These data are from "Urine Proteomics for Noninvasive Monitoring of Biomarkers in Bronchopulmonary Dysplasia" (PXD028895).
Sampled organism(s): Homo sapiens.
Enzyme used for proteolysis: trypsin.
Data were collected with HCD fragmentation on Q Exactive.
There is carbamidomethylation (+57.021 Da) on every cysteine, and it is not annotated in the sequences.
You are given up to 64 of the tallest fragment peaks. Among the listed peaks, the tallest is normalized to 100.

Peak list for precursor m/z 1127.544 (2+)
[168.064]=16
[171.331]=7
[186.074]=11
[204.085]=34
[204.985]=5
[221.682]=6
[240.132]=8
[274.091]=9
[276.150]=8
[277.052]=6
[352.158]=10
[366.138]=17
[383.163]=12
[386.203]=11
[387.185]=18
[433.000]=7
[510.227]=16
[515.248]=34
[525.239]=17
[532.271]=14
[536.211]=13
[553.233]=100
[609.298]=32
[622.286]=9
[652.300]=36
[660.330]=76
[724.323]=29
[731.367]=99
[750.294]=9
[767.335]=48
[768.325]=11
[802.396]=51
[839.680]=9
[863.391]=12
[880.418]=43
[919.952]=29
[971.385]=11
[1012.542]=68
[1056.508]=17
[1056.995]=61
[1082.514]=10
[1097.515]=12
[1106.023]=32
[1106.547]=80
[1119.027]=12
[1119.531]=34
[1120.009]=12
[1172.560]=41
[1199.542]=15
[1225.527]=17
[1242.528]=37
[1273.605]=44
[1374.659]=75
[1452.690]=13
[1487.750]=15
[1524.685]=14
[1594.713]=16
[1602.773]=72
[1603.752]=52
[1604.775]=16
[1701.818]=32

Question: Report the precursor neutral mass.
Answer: 2253.073 Da; that is (m/z − 1.00728) times 2.

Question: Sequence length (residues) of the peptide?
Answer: The peptide has 21 residues.

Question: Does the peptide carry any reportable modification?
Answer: Yes, as follows: carbamylation on the N-terminus.

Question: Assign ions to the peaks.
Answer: 276.150 = y2 +EK, 532.271 = y4 +QQ, 660.330 = y6 +GA, 731.367 = y7 +A, 802.396 = y8 +A, 1012.542 = y10 +PL, 1172.560 = y11 +C, 1273.605 = y12 +T, 1374.659 = y13 +T, 1487.750 = y14 +L, 1602.773 = y15 +D, 1701.818 = y16 +V, 919.952 = y17^2 +H, 1056.508 = y20^2 +TGD, 553.233 = b5, 652.300 = b6 +V, 767.335 = b7 +D, 880.418 = b8 +L, 1082.514 = b10 +TT, 1242.528 = b11 +C, 1452.690 = b13 +PL, 386.203 = y3-H2O, 387.185 = y3-NH3, 515.248 = y4-NH3, 525.239 = a5, 1119.027 = parent-NH3^2, 352.158 = int DHV

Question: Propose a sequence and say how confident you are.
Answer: [Carbamyl]-VTGDHVDLTTCPLAAGAQQEK (strong)